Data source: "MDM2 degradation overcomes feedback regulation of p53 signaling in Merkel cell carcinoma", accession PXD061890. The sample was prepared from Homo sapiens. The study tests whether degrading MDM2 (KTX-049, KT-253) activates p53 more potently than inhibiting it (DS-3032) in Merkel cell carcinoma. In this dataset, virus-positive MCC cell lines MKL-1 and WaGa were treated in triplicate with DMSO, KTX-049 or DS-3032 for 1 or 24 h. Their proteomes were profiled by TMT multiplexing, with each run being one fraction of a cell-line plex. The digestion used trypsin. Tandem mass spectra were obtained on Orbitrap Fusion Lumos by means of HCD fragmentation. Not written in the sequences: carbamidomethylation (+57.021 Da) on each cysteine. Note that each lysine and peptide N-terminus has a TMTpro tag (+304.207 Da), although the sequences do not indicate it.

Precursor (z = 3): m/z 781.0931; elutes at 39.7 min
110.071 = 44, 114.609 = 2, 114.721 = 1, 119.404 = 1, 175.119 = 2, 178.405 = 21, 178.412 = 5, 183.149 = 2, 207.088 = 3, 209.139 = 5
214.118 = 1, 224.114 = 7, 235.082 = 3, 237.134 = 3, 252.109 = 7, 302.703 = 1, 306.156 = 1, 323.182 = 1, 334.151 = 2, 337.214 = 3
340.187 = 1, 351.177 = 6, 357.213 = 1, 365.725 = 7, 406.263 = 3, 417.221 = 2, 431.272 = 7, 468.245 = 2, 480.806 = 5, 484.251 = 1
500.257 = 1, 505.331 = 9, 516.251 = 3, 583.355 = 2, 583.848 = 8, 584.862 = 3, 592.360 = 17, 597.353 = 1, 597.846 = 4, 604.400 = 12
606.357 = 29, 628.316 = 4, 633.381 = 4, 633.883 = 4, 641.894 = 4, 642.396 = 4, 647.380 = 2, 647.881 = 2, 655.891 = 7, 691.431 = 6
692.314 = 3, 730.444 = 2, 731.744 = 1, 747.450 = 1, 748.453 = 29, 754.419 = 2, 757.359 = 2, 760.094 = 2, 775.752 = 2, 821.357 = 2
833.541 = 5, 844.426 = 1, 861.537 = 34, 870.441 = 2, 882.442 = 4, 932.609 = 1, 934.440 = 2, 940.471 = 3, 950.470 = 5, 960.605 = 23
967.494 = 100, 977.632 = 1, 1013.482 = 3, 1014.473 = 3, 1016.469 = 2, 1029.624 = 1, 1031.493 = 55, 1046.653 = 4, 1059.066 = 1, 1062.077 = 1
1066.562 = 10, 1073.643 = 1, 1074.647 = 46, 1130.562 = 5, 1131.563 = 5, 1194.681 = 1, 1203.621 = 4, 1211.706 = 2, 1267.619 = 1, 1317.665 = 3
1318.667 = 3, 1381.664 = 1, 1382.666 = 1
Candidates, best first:
#1 TVVSGLVNHVPLEQM[Oxidation]QNR (99%)
Bonds covered: 15 of 17; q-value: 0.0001; Protein's organism: Homo sapiens; Observed mass: 2340.257 Da
Fragment matches: y1 +R (175.119), y3 +QN (417.221), y5 +QM[Oxidation] (692.314), y6 +E (821.357), y7 +L (934.440), y8 +P (1031.493), y8^2 (516.251), y9 +V (1130.562), y10 +H (1267.619), y11 +N (1381.664), b1 +T (406.263), b2 +V (505.331), b3 +V (604.400), b4 +S (691.431), b5 +G (748.453), b6 +L (861.537), b7 +V (960.605), b8 +N (1074.647), b9 +H (1211.706), b9^2 (606.357), b10^2 +V (655.891), y4-64 (500.257), y5-64 (628.316), y6-64 (757.359), y7-64 (870.441), y8-64 (967.494), y8-18 (1013.482), y8-17 (1014.473), y8-64^2 (484.251), y9-64 (1066.562), y10-64 (1203.621), y11-64 (1317.665), b5-18 (730.444), b9-17 (1194.681), b9-18^2 (597.353), b9-17^2 (597.846), b10-17^2 (647.380), a6 (833.541), a7 (932.609), a8 (1046.653), int. HV-28 (209.139), int. VN (214.118), int. NH-28 (224.114), int. HV (237.134), int. NH (252.109), int. PLE (340.187), int. VNH (351.177), int. VSGL (357.213), int. PLEQ (468.245), imm H (110.071), b10-17^2+i (647.881), y9+i (1131.563), y11-64+i (1318.667), y11+i (1382.666)